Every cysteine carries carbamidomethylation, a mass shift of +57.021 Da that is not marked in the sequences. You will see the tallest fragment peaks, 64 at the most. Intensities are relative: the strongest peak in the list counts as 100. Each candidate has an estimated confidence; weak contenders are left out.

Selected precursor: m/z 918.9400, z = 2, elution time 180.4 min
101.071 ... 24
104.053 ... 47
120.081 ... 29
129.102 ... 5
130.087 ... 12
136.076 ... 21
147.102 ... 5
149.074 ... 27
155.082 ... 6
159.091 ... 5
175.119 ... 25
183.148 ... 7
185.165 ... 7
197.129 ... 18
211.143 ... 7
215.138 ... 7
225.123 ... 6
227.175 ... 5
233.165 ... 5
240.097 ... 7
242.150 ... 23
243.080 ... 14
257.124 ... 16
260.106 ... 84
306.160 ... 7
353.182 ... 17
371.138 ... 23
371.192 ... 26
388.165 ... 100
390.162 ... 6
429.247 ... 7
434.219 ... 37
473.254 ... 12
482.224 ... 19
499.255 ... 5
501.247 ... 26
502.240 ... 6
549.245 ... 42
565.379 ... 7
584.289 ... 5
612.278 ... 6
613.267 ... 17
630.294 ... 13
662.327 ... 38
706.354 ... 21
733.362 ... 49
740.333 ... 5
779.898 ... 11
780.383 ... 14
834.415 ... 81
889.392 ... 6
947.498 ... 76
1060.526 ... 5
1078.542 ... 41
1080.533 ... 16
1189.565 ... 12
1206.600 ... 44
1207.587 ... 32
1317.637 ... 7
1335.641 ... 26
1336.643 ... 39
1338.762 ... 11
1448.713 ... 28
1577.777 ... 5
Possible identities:
- MQQLEQMLTALDQMR with an M+1 precursor | 90%
Formula: C75H130N22O25S3
Monoisotopic mass: 1834.8740 Da
Intensity explained: 78%
Backbone bonds with an ion: 13 of 14
Protein match: Signal transducer and activator of transcription 3 (STAT3, P40763)
Location: 200-214
Taxon: Homo sapiens
Measured neutral mass: 1835.865 Da (M+1 peak)
Peaks accounted for: 101.071 is imm Q | 104.053 is imm M | 175.119 is y1 | 197.129 is internal-LT-H2O | 215.138 is internal-LT | 242.150 is internal-QL | 243.080 is b2-NH3 | 257.124 is internal-QQ | 260.106 is b2 | 306.160 is y2 | 353.182 is internal-QLE-H2O | 371.138 is b3-NH3 | 371.192 is internal-QLE | 388.165 is b3 | 434.219 is y3 | 473.254 is a4 | 499.255 is internal-QQLE | 501.247 is b4 | 549.245 is y4 | 612.278 is b5-H2O | 613.267 is b5-NH3 | 630.294 is b5 | 662.327 is y5 | 733.362 is y6 | 740.333 is b6-H2O | 780.383 is y13-NH3^2 | 834.415 is y7 | 889.392 is b7 | 947.498 is y8 | 1060.526 is y9-H2O | 1078.542 is y9 | 1189.565 is y10-NH3 | 1206.600 is y10 | 1317.637 is y11-H2O | 1335.641 is y11 | 1336.643 is y11 13C | 1448.713 is y12

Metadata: Organism: Homo sapiens. Proteome characterization of organ-confined prostate tumors and adjacent non-malignant prostate tissue from formalin-fixed paraffin-embedded radical prostatectomy specimens, quantified against a Super-SILAC spike-in standard. This part holds six samples, each fractionated into six strong anion exchange fractions. Sample conditions: material: prostate tissue, FFPE radical prostatectomy; method: Super-SILAC spike-in standard, Q Exactive; extract: whole cell protein extract, FASP digest, SAX fractionation. Digestion protease: trypsin. Peptide fragmentation: HCD.